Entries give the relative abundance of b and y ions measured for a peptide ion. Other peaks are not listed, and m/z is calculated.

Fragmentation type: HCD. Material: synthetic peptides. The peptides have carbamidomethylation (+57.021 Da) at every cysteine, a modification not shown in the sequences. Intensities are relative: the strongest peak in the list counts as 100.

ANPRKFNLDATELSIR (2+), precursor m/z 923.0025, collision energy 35
175.119	65	y1
186.087	14	b2
288.203	9	y2
375.235	9	y3
439.241	19	b4
488.319	41	y4
528.783	4	b9²⁺
564.301	2	b10²⁺
567.336	8	b5
614.825	4	b11²⁺
617.362	2	y5
679.347	13	b12²⁺
703.886	11	y12²⁺
714.405	3	b6
718.409	8	y6
735.889	3	b13²⁺
779.405	6	b14²⁺
789.446	100	y7
828.448	7	b7
830.462	33	y14²⁺
887.484	5	y15²⁺
904.473	20	y8
941.532	4	b8
1017.557	14	y9
1056.558	70	b9
1127.596	4	b10
1131.600	22	y10
1278.669	33	y11
1357.686	19	b12
1406.764	25	y12
1470.770	2	b13
1557.802	3	b14
1670.886	4	b15

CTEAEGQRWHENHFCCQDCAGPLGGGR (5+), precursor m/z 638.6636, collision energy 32
175.119	10	y1
232.140	2	y2
262.086	14	b2
278.664	48	y6²⁺
289.162	9	y3
307.174	8	y7²⁺
346.183	100	y4
391.128	6	b3
459.267	51	y5
462.165	2	b4
556.320	64	y6
591.208	3	b5
613.342	47	y7
628.267	5	b10²⁺
648.262	7	b15³⁺
684.379	12	y8
701.605	7	b16³⁺
744.292	3	b17³⁺
782.634	17	b18³⁺
818.339	5	b13²⁺
835.977	3	b19³⁺
891.874	3	b14²⁺
971.889	4	b15²⁺
1173.447	8	b18²⁺

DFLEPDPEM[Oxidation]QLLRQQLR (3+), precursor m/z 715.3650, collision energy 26
175.119	5	y1
263.103	25	b2
288.203	1	y2
376.187	18	b3
505.229	11	b4
714.393	27	y11²⁺
771.906	3	y12²⁺
820.433	100	y13²⁺
884.954	21	y14²⁺
941.496	13	y15²⁺

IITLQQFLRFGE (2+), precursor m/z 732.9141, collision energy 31
148.060	10	y1
205.082	10	y2
227.175	78	b2
328.223	56	b3
352.150	13	y3
384.706	2	y6²⁺
441.307	4	b4
508.251	60	y4
512.764	3	y8²⁺
557.343	3	b9²⁺
619.830	1	y10²⁺
621.336	35	y5
697.424	3	b6
768.404	54	y6
844.493	3	b7
896.462	68	y7
1024.521	75	y8
1113.678	13	b9
1137.605	35	y9
1238.653	100	y10
1260.746	1	b10
1317.768	1	b11
1351.737	7	y11

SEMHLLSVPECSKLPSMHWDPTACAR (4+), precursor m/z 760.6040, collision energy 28
175.119	7	y1
217.082	7	b2
338.166	9	y6²⁺
348.122	1	b3
406.187	1	y3
477.224	3	y4
485.181	23	b4
557.248	10	y9²⁺
578.271	4	y5
586.280	2	y15³⁺
598.265	28	b5
622.769	3	y10²⁺
639.624	6	y16³⁺
675.324	100	y6
682.638	2	y17³⁺
688.662	6	b18³⁺
711.349	21	b6
714.811	31	y12²⁺
714.989	41	y18³⁺
748.012	4	y19³⁺
771.353	19	y13²⁺
777.022	4	y20³⁺
789.031	16	b20³⁺
790.351	38	y7
798.381	16	b7
806.397	6	b14²⁺
814.717	7	y21³⁺
835.401	7	y14²⁺
852.412	7	y22³⁺
878.917	10	y15²⁺
897.450	13	b8
898.098	3	y23³⁺
898.440	14	b16²⁺
958.932	10	y16²⁺
963.960	8	b17²⁺
976.431	28	y8
1023.453	5	y17²⁺
1032.489	4	b18²⁺
1071.979	17	y18²⁺
1113.489	3	y9
1123.545	4	b10
1165.030	2	y20²⁺
1221.572	2	y21²⁺
1331.562	1	y11
1370.608	2	b12
1428.615	9	y12

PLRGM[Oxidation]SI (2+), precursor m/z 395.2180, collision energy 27
132.102	50	y1
211.144	9	b2
212.637	3	b4²⁺
219.134	53	y2
286.155	65	b5²⁺
329.671	72	b6²⁺
366.169	1	y3
367.245	16	b3
424.267	11	b4
571.302	70	b5
579.292	60	y5
658.334	68	b6
692.376	100	y6

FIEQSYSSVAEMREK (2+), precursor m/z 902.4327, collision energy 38
147.113	9	y1
261.160	68	b2
390.202	12	b3
563.297	59	y4
692.340	15	y5
763.377	53	y6
862.445	18	y7
949.477	35	y8
1036.509	100	y9
1199.573	53	y10
1286.604	80	y11
1414.663	15	y12
1543.706	10	y13

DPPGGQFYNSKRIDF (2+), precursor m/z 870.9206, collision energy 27
166.086	1	y1
213.087	2	b2
310.140	1	b3
367.161	1	b4
424.183	1	b5
550.298	1	y4
552.241	1	b6
674.326	1	b12²⁺
678.393	1	y5
687.844	1	y11²⁺
699.310	1	b7
716.354	1	y12²⁺
730.868	6	b13²⁺
764.881	13	y13²⁺
788.381	2	b14²⁺
813.407	100	y14²⁺
879.468	1	y7
976.416	1	b9
1042.532	1	y8
1189.600	1	y9
1191.543	1	b11
1317.659	1	y10
1374.680	1	y11
1431.702	1	y12
1528.754	1	y13

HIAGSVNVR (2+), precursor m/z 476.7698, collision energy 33
175.119	11	y1
251.150	22	b2
274.187	1	y2
322.187	1	b3
388.230	1	y3
574.331	2	y5
631.352	12	y6
679.352	1	b7
702.389	100	y7
815.473	30	y8